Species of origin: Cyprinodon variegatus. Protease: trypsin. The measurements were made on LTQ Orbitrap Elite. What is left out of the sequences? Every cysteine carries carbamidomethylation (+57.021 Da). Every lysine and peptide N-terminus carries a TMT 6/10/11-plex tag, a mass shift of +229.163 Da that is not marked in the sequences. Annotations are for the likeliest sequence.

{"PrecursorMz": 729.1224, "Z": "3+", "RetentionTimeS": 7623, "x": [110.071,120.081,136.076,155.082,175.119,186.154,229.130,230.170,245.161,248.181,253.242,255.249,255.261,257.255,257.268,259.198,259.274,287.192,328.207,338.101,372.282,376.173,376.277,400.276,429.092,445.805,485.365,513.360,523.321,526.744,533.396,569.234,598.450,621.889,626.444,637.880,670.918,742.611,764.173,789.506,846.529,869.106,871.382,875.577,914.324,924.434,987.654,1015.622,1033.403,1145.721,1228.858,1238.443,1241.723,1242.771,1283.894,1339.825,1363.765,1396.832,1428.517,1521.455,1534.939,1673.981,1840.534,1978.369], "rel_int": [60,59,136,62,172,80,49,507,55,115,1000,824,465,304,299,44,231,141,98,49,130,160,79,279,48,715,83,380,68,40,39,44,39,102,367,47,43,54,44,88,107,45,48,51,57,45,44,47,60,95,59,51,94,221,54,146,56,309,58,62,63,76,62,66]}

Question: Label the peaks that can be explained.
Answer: y1+ +R at 175.119 | y7+ at 987.654 | y9+ +GT at 1145.721 | y10+ +P at 1242.771 | y10++ at 621.889 | y11+ +P at 1339.825 | b1+ +G at 287.192 | b2+ +I at 400.276 | b3+ +L at 513.360 | b4+ +L at 626.444 | b5+ +Y at 789.506 | b6+ +G at 846.529 | y2-NH3+ at 229.130 | a1+ at 259.198 | a2+ at 372.282 | a3+ at 485.365 | a4+ at 598.450 | immonium Y at 136.076 | cleaved tag at 230.170

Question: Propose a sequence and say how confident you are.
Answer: GILLYGPPGTGKTLIAR
Conf.: near certain

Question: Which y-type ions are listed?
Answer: y1, y7, y9, y10 and y11.

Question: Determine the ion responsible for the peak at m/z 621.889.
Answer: m/z 621.889 = y10++; the last 10 residues (PGTGKTLIAR), charge 2+.

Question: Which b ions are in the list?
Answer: b1, b2, b3, b4, b5 and b6.